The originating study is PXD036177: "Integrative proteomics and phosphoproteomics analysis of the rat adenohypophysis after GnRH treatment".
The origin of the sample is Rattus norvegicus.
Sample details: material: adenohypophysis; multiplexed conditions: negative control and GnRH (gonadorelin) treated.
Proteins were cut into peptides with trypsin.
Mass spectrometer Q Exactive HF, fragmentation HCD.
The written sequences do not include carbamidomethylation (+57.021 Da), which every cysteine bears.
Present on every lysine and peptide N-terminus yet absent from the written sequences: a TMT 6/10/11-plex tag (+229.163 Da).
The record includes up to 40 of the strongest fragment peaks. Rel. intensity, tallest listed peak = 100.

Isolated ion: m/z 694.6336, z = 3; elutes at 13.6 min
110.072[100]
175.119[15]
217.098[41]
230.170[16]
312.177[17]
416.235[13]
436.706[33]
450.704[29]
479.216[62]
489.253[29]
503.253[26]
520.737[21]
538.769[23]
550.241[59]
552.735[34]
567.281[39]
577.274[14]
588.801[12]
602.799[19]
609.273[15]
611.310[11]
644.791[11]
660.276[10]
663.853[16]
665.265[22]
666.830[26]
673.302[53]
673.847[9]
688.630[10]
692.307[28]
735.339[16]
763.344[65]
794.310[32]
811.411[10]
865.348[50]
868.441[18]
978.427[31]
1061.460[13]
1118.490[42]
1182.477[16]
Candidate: ACACAHGM(ox)LAEDGASCR
P(correct): 99%
Modified residues: oxidation on M8
Molecular formula: C77[13C]4H133N26[15N]O29S4
Precursor error: +1.9 ppm
Matched intensity: 65%
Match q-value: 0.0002
Taxon: Rattus norvegicus
Observed mass: 2080.879 Da
Peak annotations:
110.072[100] = immonium H
175.119[15] = y1
217.098[41] = n/a
230.170[16] = whole tag
312.177[17] = n/a
416.235[13] = n/a
436.706[33] = n/a
450.704[29] = b6++
479.216[62] = b7++
489.253[29] = n/a
503.253[26] = n/a
520.737[21] = n/a
538.769[23] = n/a
550.241[59] = y5
552.735[34] = b8++
567.281[39] = n/a
577.274[14] = n/a
588.801[12] = n/a
602.799[19] = n/a
609.273[15] = b9++
611.310[11] = n/a
644.791[11] = b10++
660.276[10] = y12++
663.853[16] = n/a
665.265[22] = y6
666.830[26] = n/a
673.302[53] = p-CH4SO+++
673.847[9] = n/a
688.630[10] = p-H2O+++
692.307[28] = b4
735.339[16] = n/a
763.344[65] = b5
794.310[32] = y7
811.411[10] = n/a
865.348[50] = y8
868.441[18] = n/a
978.427[31] = y9
1061.460[13] = y10-CH4SO
1118.490[42] = y11-CH4SO
1182.477[16] = y11